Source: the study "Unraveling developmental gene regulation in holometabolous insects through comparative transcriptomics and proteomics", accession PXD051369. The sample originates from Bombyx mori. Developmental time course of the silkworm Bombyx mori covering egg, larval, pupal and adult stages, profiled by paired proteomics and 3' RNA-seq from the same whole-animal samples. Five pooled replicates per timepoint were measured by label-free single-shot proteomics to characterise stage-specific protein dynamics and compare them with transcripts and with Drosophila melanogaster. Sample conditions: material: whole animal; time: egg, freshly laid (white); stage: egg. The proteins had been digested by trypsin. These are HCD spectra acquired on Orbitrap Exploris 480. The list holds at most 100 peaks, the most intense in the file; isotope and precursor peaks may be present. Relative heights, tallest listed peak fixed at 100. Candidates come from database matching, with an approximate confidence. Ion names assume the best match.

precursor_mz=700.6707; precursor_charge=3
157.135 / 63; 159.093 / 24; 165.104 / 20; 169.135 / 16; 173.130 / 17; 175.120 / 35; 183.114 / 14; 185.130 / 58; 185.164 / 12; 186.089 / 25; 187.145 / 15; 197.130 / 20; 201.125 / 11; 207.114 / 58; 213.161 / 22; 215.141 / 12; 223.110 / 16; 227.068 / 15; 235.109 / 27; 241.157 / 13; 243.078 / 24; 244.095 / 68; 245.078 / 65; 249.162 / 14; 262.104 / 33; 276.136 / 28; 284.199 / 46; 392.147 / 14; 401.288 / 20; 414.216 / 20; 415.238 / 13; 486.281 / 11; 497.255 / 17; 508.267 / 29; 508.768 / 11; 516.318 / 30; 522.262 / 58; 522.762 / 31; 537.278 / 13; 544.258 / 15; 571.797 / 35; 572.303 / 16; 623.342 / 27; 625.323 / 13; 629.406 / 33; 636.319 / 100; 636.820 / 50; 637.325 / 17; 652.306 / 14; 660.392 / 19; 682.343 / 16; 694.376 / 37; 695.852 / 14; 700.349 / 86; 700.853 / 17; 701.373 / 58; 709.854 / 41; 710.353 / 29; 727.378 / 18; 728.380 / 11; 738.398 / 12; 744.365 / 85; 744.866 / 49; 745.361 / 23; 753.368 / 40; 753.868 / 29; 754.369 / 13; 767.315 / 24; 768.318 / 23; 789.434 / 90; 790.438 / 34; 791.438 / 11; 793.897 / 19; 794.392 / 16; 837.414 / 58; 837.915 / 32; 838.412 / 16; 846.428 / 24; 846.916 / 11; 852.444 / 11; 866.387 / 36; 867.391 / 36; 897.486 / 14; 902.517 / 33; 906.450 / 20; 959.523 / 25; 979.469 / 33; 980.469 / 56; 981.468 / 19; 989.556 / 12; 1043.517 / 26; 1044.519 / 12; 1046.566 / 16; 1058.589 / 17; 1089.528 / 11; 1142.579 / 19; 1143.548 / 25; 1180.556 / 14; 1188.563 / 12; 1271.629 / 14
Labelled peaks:
y2	262.104
b2	185.130
b3	284.199
b4	415.238
b5	486.281
b6	623.342
b7	694.376
b9	906.450
b10	1043.517
b10^2	522.262
b11	1142.579
b11^2	571.797
b12	1271.629
b12^2	636.319
b13^2	709.854
b14^2	753.368
b16^2	846.428
y2-18	244.095
y2-17	245.078
y3-17	392.147
b14-18^2	744.365
b15-18^2	793.897
b16-18^2	837.414
a2	157.135
internal-IV-28	185.164
internal-FS-28	207.114
internal-IV	213.161
internal-FS	235.109
internal-FQ	276.136
b10^2 13C	522.762
b11^2 13C	572.303
b12^2 13C	636.820
b12^2 13C2	637.325
b13^2 13C	710.353
b14-18^2 13C	744.866
b14-18^2 13C2	745.361
b14^2 13C	753.868
b14^2 13C2	754.369
b15-18^2 13C	794.392
b16-18^2 13C	837.915
b16-18^2 13C2	838.412
b10 13C	1044.519
Hits:
1. AIVMAHAPDHVEFSVSFQD - 99%
Modified residues: none
Elemental formula: C94H138N24O29S
Mass error: +5.7 ppm
Intensity explained: 52%
Bonds covered: 14 of 18
Order not fixed by the main ion series: A1-I2, P8-D9, V15-S16, Q18-D19